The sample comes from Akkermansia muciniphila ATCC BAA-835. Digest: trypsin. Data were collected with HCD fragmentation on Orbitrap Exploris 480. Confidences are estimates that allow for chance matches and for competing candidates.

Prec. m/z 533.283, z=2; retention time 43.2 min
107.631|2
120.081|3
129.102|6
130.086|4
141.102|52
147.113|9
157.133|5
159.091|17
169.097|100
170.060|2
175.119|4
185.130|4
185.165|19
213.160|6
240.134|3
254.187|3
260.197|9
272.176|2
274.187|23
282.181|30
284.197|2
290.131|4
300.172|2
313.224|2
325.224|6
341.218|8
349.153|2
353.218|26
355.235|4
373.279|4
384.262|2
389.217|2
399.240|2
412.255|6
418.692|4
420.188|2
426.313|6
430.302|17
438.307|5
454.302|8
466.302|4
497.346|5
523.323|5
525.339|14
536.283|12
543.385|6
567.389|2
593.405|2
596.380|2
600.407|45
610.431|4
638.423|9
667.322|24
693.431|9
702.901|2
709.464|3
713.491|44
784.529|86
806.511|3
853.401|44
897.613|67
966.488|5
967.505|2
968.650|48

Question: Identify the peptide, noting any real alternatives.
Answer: VLWMFDVR 99%

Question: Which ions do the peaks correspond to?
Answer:
- y1+, 175.119
- y2+, 274.187
- y3+, 389.217
- y4+, 536.283
- y5+, 667.322
- y6+, 853.401
- y7+, 966.488
- b2+, 213.160
- b3+, 399.240
- y6-NH3++, 418.692
- a2+, 185.165
- immonium F, 120.081
- immonium W, 159.091

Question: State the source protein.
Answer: Tetratricopeptide TPR_2 repeat protein (Amuc_0610, B2UPH0), residues 136 to 143.

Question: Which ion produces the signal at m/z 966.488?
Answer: m/z 966.488 is y7+: the last 7 residues (LWMFDVR), charge 1+.